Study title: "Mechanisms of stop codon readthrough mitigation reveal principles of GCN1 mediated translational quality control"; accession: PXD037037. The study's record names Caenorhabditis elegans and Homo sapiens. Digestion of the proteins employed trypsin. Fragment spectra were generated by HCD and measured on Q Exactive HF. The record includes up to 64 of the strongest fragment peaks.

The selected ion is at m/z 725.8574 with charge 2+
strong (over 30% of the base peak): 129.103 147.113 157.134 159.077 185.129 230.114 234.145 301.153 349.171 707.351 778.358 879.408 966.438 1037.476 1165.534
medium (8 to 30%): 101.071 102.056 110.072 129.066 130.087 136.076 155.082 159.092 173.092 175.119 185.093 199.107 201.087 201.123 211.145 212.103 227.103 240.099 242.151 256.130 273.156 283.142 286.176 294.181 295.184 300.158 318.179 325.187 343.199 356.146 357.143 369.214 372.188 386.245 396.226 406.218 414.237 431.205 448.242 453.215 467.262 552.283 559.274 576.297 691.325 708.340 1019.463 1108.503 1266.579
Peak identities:
mz,ion
147.113,y(1) +K
234.145,y(2) +S
349.171,y(3) +D
448.242,y(4) +V
576.297,y(5) +Q
691.325,y(6) +D
778.358,y(7) +S
879.408,y(8) +T
966.438,y(9) +S
1037.476,y(10) +A
1108.503,y(11) +A
1165.534,y(12) +G
1266.579,y(13) +T
185.129,b(2) +LA
286.176,b(3) +T
343.199,b(4) +G
414.237,b(5) +A
129.103,y(1)-H2O
130.087,y(1)-NH3
559.274,y(5)-NH3
431.205,y(8)-H2O++
1019.463,y(10)-H2O
325.187,b(4)-H2O
396.226,b(5)-H2O
467.262,b(6)-H2O
157.134,a(2)
129.066,internal GA
155.082,internal AT-H2O
159.077,internal TG
173.092,internal AT
212.103,internal ATG-H2O
230.114,internal ATG
301.153,internal ATGA
101.071,immonium Q
Shortlist:
1) LATGAASTSDQVDSK (confident, 99%)
Elemental formula: C58H99N17O26; Calculated mass: 1449.6947 Da; Precursor error: +3.8 ppm; Matched intensity: 71%; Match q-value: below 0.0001; From protein: Stromal interaction molecule 1 (stim-1, G5EF60); Position in protein: 339-353; Organism: Caenorhabditis elegans